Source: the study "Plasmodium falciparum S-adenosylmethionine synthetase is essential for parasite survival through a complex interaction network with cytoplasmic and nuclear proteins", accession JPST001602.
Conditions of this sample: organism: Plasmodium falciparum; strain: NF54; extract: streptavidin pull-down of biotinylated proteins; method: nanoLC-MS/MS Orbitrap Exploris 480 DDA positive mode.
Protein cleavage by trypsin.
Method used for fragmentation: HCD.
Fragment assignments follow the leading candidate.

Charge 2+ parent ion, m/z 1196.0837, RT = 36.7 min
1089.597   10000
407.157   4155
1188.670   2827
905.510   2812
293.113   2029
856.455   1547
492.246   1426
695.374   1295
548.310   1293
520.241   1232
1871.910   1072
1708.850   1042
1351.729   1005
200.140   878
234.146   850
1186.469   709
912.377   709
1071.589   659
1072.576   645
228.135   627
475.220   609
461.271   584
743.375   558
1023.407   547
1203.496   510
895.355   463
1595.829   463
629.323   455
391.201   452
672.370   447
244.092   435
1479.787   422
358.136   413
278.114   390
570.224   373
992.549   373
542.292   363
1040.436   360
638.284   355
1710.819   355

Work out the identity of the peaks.
234.146  y2
461.271  y4
548.310  y5
695.374  y6
905.510  y8
992.549  y9
1089.597  y10
1188.670  y11
1351.729  y12
1479.787  y13
1708.850  y15
1871.910  y16
293.113  b2
407.157  b3
520.241  b4
912.377  b7
1040.436  b8
1203.496  b9
1071.589  y10-H2O
1072.576  y10-NH3
895.355  b7-NH3
1023.407  b8-NH3
1186.469  b9-NH3
492.246  a4
200.140  int. NI-CO
228.135  int. NI
244.092  int. EN
278.114  int. YN
358.136  int. NDQ
391.201  int. NIY
672.370  int. PLFSNI

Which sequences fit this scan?
YENIYNDQYVPSPLFSNISK [secure]

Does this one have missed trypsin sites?
No missed sites.